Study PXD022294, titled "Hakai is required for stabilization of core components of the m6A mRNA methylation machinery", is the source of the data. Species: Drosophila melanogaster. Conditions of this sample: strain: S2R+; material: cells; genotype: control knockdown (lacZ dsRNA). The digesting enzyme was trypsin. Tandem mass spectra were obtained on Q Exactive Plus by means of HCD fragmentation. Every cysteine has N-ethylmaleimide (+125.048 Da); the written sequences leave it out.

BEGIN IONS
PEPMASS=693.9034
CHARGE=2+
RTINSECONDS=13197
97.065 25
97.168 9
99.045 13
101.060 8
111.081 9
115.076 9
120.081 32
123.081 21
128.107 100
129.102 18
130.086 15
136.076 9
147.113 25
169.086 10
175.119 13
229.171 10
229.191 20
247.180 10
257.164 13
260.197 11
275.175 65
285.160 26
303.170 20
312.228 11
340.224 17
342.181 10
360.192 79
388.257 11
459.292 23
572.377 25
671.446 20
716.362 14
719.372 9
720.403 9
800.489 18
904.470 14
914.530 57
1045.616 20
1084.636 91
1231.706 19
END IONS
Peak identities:
147.113 y1 +K
260.197 y2 +I
388.257 y3 +Q
459.292 y4 +A
572.377 y5 +L
671.446 y6 +V
800.489 y7 +E
914.530 y8 +N
1084.636 y10 +GL
1231.706 y11 +F
303.170 b2 +[Acetyl]-IF
360.192 b3 +G
716.362 b6 +LNE
129.102 y1-H2O
130.086 y1-NH3
285.160 b2-H2O
342.181 b3-H2O
128.107 a1
275.175 a2
120.081 immonium F
Peptide call: [Acetyl]-IFGLNEVLAQIK - high, 85%
Chemical formula: C65H107N15O18
Theoretical neutral mass: 1385.7919 Da
Explained intensity: 72%
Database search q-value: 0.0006